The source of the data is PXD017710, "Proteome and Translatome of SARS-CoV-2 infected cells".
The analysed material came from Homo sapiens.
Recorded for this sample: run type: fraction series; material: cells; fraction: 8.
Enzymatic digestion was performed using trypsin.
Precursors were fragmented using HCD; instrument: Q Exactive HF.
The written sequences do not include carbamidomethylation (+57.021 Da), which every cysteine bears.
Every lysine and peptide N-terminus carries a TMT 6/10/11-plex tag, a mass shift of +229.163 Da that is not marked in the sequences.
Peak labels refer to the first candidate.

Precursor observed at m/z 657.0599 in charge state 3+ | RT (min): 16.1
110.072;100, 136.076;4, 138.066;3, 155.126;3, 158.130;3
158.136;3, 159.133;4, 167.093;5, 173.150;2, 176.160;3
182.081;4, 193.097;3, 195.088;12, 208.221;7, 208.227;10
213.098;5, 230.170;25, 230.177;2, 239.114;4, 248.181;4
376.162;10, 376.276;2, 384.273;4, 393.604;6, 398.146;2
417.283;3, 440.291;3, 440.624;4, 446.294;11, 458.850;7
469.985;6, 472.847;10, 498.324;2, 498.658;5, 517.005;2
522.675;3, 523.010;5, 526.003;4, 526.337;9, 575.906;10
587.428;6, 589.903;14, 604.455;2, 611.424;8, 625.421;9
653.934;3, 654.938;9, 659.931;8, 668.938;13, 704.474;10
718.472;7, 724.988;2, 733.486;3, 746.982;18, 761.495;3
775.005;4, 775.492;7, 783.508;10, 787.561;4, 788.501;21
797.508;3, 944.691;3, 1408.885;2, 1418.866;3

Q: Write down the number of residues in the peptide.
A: Residue count: 12.

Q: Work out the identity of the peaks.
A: 110.072 immonium H, 136.076 immonium Y, 167.093 int(HG-CO), 182.081 y1, 195.088 int(HG), 230.170 intact tag, 239.114 int(TH), 376.162 y3, 472.847 b2 2+, 587.428 b1, 589.903 b4 2+, 625.421 b5 2+, 659.931 b6-H2O 2+, 668.938 b6 2+, 718.472 b7 2+, 746.982 b8 2+, 788.501 b9-H2O 2+, 797.508 b9 2+, 944.691 b2

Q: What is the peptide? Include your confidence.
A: KKPHASVGTHGY
Est. probability: 0.99

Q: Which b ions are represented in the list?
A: b1, b2, b4, b5, b6, b7, b8 and b9.